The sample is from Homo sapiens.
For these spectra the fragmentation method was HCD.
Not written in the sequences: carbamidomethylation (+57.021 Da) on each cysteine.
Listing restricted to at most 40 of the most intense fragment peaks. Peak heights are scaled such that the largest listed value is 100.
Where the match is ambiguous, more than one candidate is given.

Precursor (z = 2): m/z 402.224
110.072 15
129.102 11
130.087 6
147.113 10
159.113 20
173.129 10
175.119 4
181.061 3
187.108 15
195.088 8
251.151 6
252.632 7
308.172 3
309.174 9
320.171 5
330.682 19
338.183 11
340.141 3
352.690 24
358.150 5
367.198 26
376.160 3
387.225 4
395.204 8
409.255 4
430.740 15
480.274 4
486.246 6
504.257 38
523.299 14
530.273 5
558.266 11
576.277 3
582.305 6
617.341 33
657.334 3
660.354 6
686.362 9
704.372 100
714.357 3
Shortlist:
1. VSLHGYK, confident
Modifications: none
Calculated monoisotopic mass: 802.4337 Da
Cleavages seen: 5 of 6
Protein match: Twinfilin-1 (TWF1, Q12792)
Location: 129-135
Organism: Homo sapiens
Annotated peaks:
110.072 15 H immonium
129.102 11 y1-H2O
130.087 6 y1-NH3
147.113 10 y1
159.113 20 a2
173.129 10 ?
175.119 4 ?
181.061 3 ?
187.108 15 b2
195.088 8 internal HG
251.151 6 internal LH
252.632 7 y4^2+
308.172 3 internal LHG
309.174 9 y5^2+
320.171 5 internal SLH-H2O
330.682 19 ?
338.183 11 internal SLH
340.141 3 ?
352.690 24 y6^2+
358.150 5 internal HGY
367.198 26 y3
376.160 3 ?
387.225 4 ?
395.204 8 internal SLHG
409.255 4 ?
430.740 15 ?
480.274 4 ?
486.246 6 y4-H2O
504.257 38 y4
523.299 14 ?
530.273 5 ?
558.266 11 ?
576.277 3 ?
582.305 6 ?
617.341 33 y5
657.334 3 b6
660.354 6 ?
686.362 9 y6-H2O
704.372 100 y6
714.357 3 ?